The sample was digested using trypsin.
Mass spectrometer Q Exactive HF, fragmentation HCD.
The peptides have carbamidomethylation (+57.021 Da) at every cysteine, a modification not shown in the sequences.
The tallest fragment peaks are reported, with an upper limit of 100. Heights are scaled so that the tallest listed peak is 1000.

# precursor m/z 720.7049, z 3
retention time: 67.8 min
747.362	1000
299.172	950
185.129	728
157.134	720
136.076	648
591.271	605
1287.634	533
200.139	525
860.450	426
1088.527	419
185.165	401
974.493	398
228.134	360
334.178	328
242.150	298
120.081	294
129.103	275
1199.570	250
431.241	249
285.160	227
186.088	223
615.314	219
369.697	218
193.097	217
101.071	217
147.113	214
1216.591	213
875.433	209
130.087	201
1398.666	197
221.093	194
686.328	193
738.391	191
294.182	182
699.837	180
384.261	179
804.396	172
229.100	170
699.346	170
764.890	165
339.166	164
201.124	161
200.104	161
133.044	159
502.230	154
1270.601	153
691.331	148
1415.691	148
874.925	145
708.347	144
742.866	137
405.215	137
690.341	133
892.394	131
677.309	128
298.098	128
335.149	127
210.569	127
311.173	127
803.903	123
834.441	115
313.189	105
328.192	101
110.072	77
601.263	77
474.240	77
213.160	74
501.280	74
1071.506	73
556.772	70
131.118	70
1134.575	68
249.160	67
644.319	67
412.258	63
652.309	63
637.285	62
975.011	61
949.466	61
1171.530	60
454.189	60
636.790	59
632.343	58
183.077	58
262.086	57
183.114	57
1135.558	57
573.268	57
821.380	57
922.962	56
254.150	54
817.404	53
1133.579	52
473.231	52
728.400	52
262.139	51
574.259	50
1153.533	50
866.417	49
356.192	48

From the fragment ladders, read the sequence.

In neutral form, the 3+ precursor at m/z 720.7049 has a mass of 2159.093 Da.

y series, C-terminal end first, starting from the mass of water plus a proton (19.018):
y1 147.113: +128.095 = K
y2 294.182: +147.069 = F
y3 431.241: +137.059 = H
y4 591.271: +160.030 = C(+57.02)
y5 690.341: +99.070 = V
y6 747.362: +57.021 = G
y7 860.450: +113.088 = L/I
y8 974.493: +114.043 = N
y9 1088.527: +114.034 = N
y10 1216.591: +128.064 = Q
y11 1287.634: +71.043 = A
y12 1415.691: +128.057 = Q
MH+ - last y ion: 744.41 = a gap (residues unknown)

b-ion series, N-terminus onward, starting at 1.007 (a proton):
b2 185.129: +184.122 = tentatively A + L/I, order unknown
b3 299.172: +114.043 = N
b4 412.258: +113.086 = L/I
b6 632.343: +220.085 = tentatively G + Y, order unknown

Given the precursor mass, the b ion at 632.343 and the y ion at 1415.691 break bonds that are 113.07 apart: L/I

Putting the steps together: [184.122]NL[220.085]LQAQNNLGVCHFK. This is not a full sequence. Any L could be I.

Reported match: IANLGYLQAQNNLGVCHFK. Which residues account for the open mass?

IA weighs 184.121, for the gap of 184.122.
GY weighs 220.085, for the gap of 220.085.
Total: 2159.095 Da calculated, 2159.093 Da from the precursor.

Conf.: firm
Assignments: 147.113 = y1 +K | 294.182 = y2 +F | 431.241 = y3 +H | 591.271 = y4 +C | 690.341 = y5 +V | 747.362 = y6 +G | 860.450 = y7 +L | 974.493 = y8 +N | 1088.527 = y9 +N | 1216.591 = y10 +Q | 1287.634 = y11 +A | 644.319 = y11²⁺ | 1415.691 = y12 +Q | 708.347 = y12²⁺ | 764.890 = y13²⁺ +L | 874.925 = y15²⁺ +GY | 185.129 = b2 +IA | 299.172 = b3 +N | 412.258 = b4 +L | 632.343 = b6 +GY | 129.103 = y1-H2O | 130.087 = y1-NH3 | 1071.506 = y9-NH3 | 1199.570 = y10-NH3 | 1270.601 = y11-NH3 | 1398.666 = y12-NH3 | 699.837 = y12-NH3²⁺ | 866.417 = y15-NH3²⁺ | 922.962 = y16-NH3²⁺ | 615.314 = b6-NH3 | 728.400 = b7-NH3 | 157.134 = a2 | 384.261 = a4 | 186.088 = int(AN) | 193.097 = int(GY-CO) | 200.104 = int(QA) | 200.139 = int(NL-CO) | 221.093 = int(GY) | 228.134 = int(NL) | 242.150 = int(LQ) | 298.098 = int(CH) | 313.189 = int(LQA) | 334.178 = int(LGY) | 356.192 = int(ANLG) | 405.215 = int(YLQ) | 454.189 = int(GVCH) | 101.071 = Q immonium | 110.072 = H immonium | 120.081 = F immonium | 133.044 = C(cam) immonium | 136.076 = Y immonium | 875.433 = y15²⁺ 13C